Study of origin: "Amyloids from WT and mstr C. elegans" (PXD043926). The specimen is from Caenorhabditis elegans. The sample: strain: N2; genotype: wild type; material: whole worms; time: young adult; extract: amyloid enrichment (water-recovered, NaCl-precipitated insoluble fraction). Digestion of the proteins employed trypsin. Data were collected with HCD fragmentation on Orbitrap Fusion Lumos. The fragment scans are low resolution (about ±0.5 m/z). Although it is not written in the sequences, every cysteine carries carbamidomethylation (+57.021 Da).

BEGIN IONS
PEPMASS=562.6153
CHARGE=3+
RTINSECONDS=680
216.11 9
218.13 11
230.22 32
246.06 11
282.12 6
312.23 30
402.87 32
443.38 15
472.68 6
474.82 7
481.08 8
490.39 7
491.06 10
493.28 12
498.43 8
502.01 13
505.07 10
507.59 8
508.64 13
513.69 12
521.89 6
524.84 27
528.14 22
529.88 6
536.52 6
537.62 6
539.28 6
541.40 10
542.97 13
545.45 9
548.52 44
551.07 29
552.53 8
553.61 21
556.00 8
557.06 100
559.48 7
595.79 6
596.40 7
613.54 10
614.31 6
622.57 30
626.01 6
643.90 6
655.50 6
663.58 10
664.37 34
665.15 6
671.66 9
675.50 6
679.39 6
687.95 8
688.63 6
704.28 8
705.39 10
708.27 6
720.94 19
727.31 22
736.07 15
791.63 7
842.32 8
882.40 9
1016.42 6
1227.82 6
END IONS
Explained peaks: 230.22 is y3++ +QRR, 402.87 is y6++ +TED, 622.57 is y10++, 671.66 is y11++ +V, 736.07 is y12++ +Q, 491.06 is y12+++, 524.84 is y13+++ +T, 216.11 is b2 +NT, 443.38 is b4 +QV, 882.40 is b8
Putative peptide: NTQVPARDTEDQRR
How sure: fairly high, 90%
Alternative assignments: none
Calculated monoisotopic mass: 1684.8241 Da
Mass error: -0.0 ppm
Backbone bonds with an ion: 6 of 13
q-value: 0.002
Protein: Cytochrome b-c1 complex subunit Rieske, mitochondrial (isp-1, O44512)
Residues: 98-111
Organism: Caenorhabditis elegans